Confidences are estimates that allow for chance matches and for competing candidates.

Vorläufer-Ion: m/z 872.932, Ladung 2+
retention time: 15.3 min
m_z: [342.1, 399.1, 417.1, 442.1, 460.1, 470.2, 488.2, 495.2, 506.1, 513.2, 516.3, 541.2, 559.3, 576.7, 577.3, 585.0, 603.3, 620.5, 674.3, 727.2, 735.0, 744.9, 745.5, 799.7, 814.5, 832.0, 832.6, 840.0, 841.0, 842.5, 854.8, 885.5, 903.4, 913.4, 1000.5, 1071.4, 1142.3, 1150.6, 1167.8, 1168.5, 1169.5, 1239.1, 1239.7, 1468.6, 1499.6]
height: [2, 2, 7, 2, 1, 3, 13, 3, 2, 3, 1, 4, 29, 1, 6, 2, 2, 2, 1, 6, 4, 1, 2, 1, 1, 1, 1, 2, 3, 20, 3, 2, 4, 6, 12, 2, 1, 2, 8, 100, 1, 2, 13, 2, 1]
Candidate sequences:
#1 EM(ox)TGAAPASAPAASAAGAVK | firm
Formula: C72H121N21O27S; Calculated monoisotopic mass: 1743.8461 Da; Share of listed intensity explained: 80%; Bonds covered: 7 of 19; Source protein: Propanediol dehydratase medium subunit (pduD, A0A1F2PFP7); Protein's organism: Acetobacterium wieringae; Stretches of unproven order: E1-M2, T3-A5, P7-S9, P11-A13, A15-K20
Matched peaks:
| m/z | ion |
|---|---|
| 417.1 | b4-H2O |
| 488.2 | b5-H2O |
| 516.3 | y6 |
| 559.3 | b6-H2O |
| 577.3 | b6 |
| 585.0 | y14²⁺ |
| 603.3 | y7 |
| 620.5 | y15²⁺ |
| 727.2 | b8-H2O |
| 735.0 | y18²⁺ |
| 842.5 | y10 |
| 885.5 | b10-H2O |
| 903.4 | b10 |
| 913.4 | y11 |
| 1000.5 | y12 or b11 |
| 1168.5 | y14 |
| 1169.5 | y14 M+1 |
| 1239.7 | y15 |

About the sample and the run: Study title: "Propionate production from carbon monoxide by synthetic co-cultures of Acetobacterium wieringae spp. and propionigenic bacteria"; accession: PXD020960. The study's record names Acetobacterium wieringae and Anaerotignum neopropionicum DSM 3847. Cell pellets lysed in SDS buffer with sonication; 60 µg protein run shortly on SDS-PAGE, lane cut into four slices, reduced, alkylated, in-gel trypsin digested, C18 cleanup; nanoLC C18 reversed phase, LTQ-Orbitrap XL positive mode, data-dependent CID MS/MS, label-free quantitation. Proteolytic enzyme: trypsin. Dissociation method: CID. Fragment m/z values are accurate only to about 0.5.